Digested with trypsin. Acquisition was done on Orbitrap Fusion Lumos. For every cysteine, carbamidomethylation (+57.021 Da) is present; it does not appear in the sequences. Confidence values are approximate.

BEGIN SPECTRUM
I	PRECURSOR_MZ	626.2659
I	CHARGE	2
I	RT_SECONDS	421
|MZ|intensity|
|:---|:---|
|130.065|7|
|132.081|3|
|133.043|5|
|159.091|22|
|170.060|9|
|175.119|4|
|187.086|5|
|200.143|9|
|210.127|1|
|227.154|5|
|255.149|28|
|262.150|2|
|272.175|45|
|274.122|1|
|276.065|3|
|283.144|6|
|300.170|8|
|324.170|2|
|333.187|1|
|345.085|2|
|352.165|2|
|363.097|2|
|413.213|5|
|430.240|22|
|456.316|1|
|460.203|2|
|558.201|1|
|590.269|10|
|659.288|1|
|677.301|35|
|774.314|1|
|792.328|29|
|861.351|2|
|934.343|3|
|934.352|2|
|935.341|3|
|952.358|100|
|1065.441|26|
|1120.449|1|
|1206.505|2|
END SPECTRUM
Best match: WLCDSCPASR
Reliability: 99%
Competing matches: none
Elemental formula: C51H78N16O17S2 | Matched intensity: 78% | Neutral mass: 1250.517 Da | Residues whose order the peaks leave open: none
Annotation: 175.12 -> y1+, 262.15 -> y2+, 333.19 -> y3+, 430.24 -> y4+, 590.27 -> y5+, 677.30 -> y6+, 792.33 -> y7+, 952.36 -> y8+, 1065.44 -> y9+, 300.17 -> b2+, 460.20 -> b3+, 413.21 -> y4-NH3+, 659.29 -> y6-H2O+, 774.31 -> y7-H2O+, 934.35 -> y8-H2O+, 272.18 -> a2+, 274.12 -> int LC, 276.07 -> int CD, 345.09 -> int CDS-H2O, 363.10 -> int CDS, 133.04 -> immonium C(cam), 159.09 -> immonium W